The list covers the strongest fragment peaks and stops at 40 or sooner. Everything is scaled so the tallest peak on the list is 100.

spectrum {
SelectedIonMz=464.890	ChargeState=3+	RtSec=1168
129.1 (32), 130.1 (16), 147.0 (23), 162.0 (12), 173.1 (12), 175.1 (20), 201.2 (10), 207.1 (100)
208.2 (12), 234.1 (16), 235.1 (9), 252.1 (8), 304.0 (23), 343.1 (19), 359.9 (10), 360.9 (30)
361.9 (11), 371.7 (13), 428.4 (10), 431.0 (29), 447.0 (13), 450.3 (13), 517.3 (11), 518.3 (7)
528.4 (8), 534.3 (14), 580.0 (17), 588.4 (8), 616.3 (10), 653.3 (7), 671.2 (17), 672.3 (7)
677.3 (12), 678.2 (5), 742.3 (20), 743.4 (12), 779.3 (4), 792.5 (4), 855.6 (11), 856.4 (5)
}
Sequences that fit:
* SFCAEIAHNVSSK: secure, 99%
Modified residues: none; Monoisotopic mass: 1391.6503 Da; Matched intensity: 49%; Bond coverage: 7 of 12; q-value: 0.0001; Precursor neutral mass: 1391.648 Da
Ions assigned: 147.0 = y1, 234.1 = y2, 534.3 = y5, 671.2 = y6, 742.3 = y7, 371.7 = y7 2+, 855.6 = y8, 428.4 = y8 2+, 580.0 = y11 2+, 129.1 = y1-H2O, 517.3 = y5-NH3, 207.1 = a2, 672.3 = y6 M+1, 743.4 = y7 M+1, 856.4 = y8 M+1

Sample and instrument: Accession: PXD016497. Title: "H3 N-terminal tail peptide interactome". Sample origin: Xenopus laevis. Recorded for this sample: material: egg extract; extract: biotinylated H3.3 N-terminal tail peptide pull-down, streptavidin beads. Digestion protease: trypsin. Spectra were acquired by HCD fragmentation; the instrument was Orbitrap Fusion. Fragment masses are of low resolution, good to about 0.5 m/z.